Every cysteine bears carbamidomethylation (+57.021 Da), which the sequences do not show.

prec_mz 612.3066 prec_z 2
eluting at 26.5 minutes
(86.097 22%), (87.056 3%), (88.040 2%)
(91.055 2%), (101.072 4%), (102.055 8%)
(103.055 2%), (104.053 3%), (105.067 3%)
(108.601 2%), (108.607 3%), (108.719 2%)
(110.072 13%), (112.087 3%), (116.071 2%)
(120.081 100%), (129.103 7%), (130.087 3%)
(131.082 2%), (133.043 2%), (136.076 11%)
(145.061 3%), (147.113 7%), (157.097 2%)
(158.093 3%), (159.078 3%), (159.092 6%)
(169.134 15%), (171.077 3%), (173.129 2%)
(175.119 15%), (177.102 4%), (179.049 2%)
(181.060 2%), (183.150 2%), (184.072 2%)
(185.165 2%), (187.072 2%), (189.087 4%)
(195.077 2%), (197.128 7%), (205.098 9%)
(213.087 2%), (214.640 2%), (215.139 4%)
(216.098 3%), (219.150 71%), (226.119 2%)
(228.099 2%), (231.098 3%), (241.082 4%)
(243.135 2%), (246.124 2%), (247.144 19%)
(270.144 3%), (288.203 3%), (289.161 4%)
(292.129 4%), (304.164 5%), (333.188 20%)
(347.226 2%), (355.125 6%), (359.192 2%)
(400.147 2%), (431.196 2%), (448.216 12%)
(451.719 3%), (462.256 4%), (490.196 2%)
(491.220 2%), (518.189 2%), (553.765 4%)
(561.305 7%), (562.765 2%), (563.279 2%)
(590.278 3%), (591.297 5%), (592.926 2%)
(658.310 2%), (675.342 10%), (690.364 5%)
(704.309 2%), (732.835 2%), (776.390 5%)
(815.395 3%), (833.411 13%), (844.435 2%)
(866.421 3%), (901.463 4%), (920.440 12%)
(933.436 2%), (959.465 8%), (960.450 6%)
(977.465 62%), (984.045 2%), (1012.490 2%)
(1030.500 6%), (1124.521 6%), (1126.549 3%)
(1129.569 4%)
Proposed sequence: VFGSGTNLDSAR (almost certain, 99%)
Molecular formula: C51H82N16O19 | Explained intensity: 66% | Bond coverage: 10 of 11 | Measured neutral mass: 1222.599 Da
Ion assignments: 86.097 immonium L/I, 87.056 immonium N, 88.040 immonium D, 112.087 immonium R-NH3, 120.081 immonium F, 131.082 GT-CO internal, 145.061 GS internal, 158.093 y1-NH3+, 159.078 GT internal, 175.119 y1+, 177.102 FG-CO internal, 205.098 FG internal, 216.098 TN internal, 219.150 a2+, 247.144 b2+, 292.129 FGS internal, 304.164 b3+, 333.188 y3+, 431.196 y4-NH3+, 448.216 b5+, 451.719 y9-H2O++, 553.765 y11-H2O++, 561.305 y5+, 562.765 y11++, 658.310 y6-NH3+, 675.342 y6+, 776.390 b8+, 815.395 y8-H2O+, 833.411 y8+, 920.440 y9+, 959.465 y10-H2O+, 960.450 b10-H2O+, 977.465 y10+, 1124.521 y11+

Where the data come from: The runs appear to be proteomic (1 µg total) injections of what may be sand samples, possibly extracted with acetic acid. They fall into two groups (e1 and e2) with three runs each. Digestion enzyme: trypsin. Fragmentation mode: HCD.